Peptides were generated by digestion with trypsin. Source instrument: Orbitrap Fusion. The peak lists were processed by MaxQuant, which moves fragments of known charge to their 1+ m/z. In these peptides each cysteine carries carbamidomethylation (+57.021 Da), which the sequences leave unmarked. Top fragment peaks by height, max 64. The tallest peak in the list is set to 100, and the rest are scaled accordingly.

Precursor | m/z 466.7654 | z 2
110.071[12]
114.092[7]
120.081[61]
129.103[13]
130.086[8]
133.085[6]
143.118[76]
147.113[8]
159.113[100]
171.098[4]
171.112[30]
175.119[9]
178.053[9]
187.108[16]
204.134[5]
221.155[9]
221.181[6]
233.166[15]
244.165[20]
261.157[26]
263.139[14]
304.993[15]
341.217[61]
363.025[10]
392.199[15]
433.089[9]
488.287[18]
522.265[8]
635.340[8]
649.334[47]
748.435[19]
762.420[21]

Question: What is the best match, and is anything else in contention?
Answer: GLLGSLMGGK - confident, 99%

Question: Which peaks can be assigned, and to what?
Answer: y1 = 147.113 | y2 = 204.134 | y3 = 261.157 | y4 = 392.199 | y7 = 649.334 | y8 = 762.420 | b2 = 171.112 | b4 = 341.217 | y1-H2O = 129.103 | y1-NH3 = 130.086 | y2-NH3 = 187.108 | a2 = 143.118